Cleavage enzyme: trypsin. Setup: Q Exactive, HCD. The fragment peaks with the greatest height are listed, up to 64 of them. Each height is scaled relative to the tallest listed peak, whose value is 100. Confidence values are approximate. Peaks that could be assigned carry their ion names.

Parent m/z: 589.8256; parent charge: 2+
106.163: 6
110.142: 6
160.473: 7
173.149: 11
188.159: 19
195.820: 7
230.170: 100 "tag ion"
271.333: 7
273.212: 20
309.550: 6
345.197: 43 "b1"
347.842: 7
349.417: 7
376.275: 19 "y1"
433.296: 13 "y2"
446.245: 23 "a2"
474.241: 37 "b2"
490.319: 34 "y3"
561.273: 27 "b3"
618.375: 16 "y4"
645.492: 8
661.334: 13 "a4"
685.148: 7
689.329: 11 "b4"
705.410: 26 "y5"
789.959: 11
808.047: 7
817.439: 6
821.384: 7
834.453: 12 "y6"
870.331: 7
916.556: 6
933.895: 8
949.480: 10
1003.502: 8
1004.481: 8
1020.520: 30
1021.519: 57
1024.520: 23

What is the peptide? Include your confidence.
(tmt)-DESQGGK(tmt)
Confidence: high, 99%